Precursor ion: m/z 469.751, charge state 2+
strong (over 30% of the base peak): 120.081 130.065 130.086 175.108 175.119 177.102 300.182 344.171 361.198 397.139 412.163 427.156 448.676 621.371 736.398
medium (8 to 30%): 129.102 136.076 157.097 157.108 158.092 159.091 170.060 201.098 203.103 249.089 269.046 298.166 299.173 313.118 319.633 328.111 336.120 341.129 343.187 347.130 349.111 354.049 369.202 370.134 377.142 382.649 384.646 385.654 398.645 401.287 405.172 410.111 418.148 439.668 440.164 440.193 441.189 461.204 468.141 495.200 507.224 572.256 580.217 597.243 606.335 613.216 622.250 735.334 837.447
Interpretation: TTDGYLLR (prob. 0.99)
Modifications: none | Formula: C41H67N11O14 | Calculated monoisotopic mass: 937.4869 Da | Matched intensity: 19% | Bonds covered: 5 of 7 | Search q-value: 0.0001 | Protein: Small ribosomal subunit protein eS1 (RPS3A, P61247) | Location: 129-136 | Organism: Homo sapiens | Order not shown by the fragments: G4-Y5
Explained peaks:
136.076  Imm-Y
157.108  y1-H2O
158.092  y1-NH3
175.108  a2
175.119  y1
203.103  b2
401.287  y3
621.371  y5
736.398  y6
837.447  y7

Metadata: Material from Homo sapiens was analysed. Recorded for this sample: material: oocyte (single cell); time: germinal vesicle stage; treatment: none (immature). Enzyme used for proteolysis: trypsin. Spectra were acquired by HCD fragmentation; the instrument was Q Exactive HF.